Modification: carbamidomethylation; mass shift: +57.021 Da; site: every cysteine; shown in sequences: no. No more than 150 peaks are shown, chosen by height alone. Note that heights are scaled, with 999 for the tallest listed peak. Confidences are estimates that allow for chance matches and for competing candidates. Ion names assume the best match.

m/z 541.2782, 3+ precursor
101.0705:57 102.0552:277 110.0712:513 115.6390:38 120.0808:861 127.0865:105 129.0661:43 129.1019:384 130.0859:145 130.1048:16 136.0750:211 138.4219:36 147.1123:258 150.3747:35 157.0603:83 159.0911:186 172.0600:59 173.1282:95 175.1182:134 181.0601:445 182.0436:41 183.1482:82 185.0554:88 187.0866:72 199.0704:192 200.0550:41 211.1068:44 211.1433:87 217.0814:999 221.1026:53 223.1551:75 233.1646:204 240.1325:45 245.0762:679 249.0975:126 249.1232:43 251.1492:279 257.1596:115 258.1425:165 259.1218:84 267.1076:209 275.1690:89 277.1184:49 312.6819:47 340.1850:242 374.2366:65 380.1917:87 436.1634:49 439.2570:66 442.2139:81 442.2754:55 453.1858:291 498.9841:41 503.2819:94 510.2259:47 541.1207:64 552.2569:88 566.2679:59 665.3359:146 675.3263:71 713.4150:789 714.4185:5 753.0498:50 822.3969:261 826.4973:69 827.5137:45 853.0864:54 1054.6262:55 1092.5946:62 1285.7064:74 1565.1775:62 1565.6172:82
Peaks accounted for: 147.1123 y1, 275.1690 y2, 374.2366 y3, 503.2819 y4, 713.4150 y6, 826.4973 y7, 1092.5946 y9, 245.0762 b2, 129.1019 y1-H2O, 130.0859 y1-NH3, 257.1596 y2-H2O, 258.1425 y2-NH3, 217.0814 a2, 340.1850 PIE internal, 380.1917 EHL internal, 453.1858 WEH internal, 552.2569 VWEH internal, 566.2679 WEHL internal, 101.0705 Q immonium, 102.0552 E immonium, 110.0712 H immonium, 159.0911 W immonium, 130.1048 y1-H2O iso1, 714.4185 y6 iso1
Best hit: DEVWEHLPIEVQK
Confidence: 99%
Mods: none
Molecular formula: C74H112N18O23
Monoisotopic mass: 1620.8148 Da
Error: -1.2 ppm
Intensity explained: 52%
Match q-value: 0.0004
Protein: Pyruvate:ferredoxin (Flavodoxin) oxidoreductase (HMPREF9195_00206, A0AA87NRN2)
Residues: 526-538
Residues the ladder does not order: D1-E2, V3-W4, E5-H6, P8-I9

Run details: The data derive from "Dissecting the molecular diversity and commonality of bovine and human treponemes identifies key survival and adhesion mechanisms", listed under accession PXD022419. Experimental condition: material: cell pellet. The protease used was trypsin. Instrument = Q Exactive.